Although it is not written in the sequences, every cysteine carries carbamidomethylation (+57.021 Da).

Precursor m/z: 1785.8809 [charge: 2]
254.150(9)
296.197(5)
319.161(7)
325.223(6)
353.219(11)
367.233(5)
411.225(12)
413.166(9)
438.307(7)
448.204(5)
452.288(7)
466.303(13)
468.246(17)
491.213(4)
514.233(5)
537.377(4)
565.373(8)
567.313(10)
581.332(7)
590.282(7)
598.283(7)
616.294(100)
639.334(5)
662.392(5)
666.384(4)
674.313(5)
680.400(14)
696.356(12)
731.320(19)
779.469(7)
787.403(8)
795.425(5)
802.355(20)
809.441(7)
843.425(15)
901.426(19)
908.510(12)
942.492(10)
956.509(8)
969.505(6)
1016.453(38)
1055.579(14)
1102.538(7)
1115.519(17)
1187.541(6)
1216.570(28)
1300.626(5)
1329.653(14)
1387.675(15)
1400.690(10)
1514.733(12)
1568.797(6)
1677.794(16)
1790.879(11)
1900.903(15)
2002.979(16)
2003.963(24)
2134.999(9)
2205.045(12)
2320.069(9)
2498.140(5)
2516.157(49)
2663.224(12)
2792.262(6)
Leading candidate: VIGPVVDVEFPVDAMPDIYNALTVDVADPAEDGK
Est. probability: 0.99
Mods: none | Formula: C160H248N36O54S | Precursor mass error: -0.4 ppm | Intensity explained: 65% | Bonds covered: 24 of 33 | Precursor neutral mass: 3569.747 Da | Residues the ladder does not order: V1-P4, P11-V12, A14-M15, P16-D17, P29-A30, D32-K34
Peak assignments: y3 +DGK at 319.161, y4 +E at 448.204, y6 +PA at 616.294, y7 +D at 731.320, y8 +A at 802.355, y9 +V at 901.426, y10 +D at 1016.453, y11 +V at 1115.519, y12 +T at 1216.570, y13 +L at 1329.653, y14 +A at 1400.690, y15 +N at 1514.733, y16 +Y at 1677.794, y17 +I at 1790.879, y19 +PD at 2002.979, y21 +AM at 2205.045, y22 +D at 2320.069, b4 at 367.233, b5 +V at 466.303, b6 +V at 565.373, b7 +D at 680.400, b8 +V at 779.469, b9 +E at 908.510, b10 +F at 1055.579, b15 at 1568.797, y6-H2O at 598.283, b7-H2O at 662.392, a5 at 438.307, a6 at 537.377, GPV internal at 254.150, PVV internal at 296.197, GPVV internal at 353.219, PVVD internal at 411.225, DPAE internal at 413.166, DVEF internal at 491.213, PVDAM internal at 514.233, PVVDVE internal at 639.334, PDIYNA internal at 674.313

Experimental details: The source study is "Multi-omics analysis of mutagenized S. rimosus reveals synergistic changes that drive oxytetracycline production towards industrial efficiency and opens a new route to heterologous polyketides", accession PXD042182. Source species: Streptomyces rimosus subsp. rimosus. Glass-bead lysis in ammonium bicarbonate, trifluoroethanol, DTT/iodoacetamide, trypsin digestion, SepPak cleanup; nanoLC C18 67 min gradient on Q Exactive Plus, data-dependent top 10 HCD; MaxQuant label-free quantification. Sample details: material: cells. The digestion used trypsin. Fragment m/z values are singly charged equivalents where a charge could be assigned, and as recorded otherwise.